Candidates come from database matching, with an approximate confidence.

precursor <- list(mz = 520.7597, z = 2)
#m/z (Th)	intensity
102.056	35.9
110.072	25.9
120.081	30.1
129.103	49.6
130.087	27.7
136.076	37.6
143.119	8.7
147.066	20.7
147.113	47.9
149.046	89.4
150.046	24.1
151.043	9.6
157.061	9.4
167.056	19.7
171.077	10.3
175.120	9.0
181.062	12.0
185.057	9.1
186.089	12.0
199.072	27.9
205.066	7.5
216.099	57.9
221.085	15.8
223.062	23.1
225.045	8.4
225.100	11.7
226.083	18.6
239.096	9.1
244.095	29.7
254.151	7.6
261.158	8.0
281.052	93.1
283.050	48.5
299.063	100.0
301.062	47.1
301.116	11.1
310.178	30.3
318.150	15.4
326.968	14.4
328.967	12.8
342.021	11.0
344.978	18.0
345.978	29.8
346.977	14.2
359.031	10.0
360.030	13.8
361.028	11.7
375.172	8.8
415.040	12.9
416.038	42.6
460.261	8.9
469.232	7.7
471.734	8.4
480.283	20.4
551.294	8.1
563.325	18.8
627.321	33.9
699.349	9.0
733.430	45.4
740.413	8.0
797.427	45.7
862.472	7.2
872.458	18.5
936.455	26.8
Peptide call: NEGIM[Oxidation]GLYK (confidence 0.99)
PTMs: oxidation on M5
Theoretical neutral mass: 1039.5008 Da
Precursor mass error: +3.9 ppm
Matched intensity: 36%
From protein: Mitochondrial 2-oxodicarboxylate carrier 2 (ODC2, Q99297)
Position in protein: 166-174
Organism: Saccharomyces cerevisiae
Neutral mass: 1039.505 Da
Order not fixed by the main ion series: N1-E2, G6-L7
Fragment ions: 102.06 imm E, 129.10 y1-18, 130.09 y1-17, 136.08 imm Y, 147.11 y1, 216.10 a2, 226.08 b2-18, 244.10 b2, 301.12 b3, 310.18 y2, 318.15 GIM[Oxidation] internal, 375.17 GIM[Oxidation]G internal, 480.28 y4, 563.33 y5-64, 627.32 y5, 733.43 y7-64, 740.41 y6, 797.43 y7, 862.47 y8-64

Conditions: organism=Saccharomyces cerevisiae. Recorded for this sample: material: mitochondria; genotype: fmp40 deletion; method: Orbitrap Exploris 480, DDA positive mode. enzyme=trypsin. Precursor fragmentation: HCD.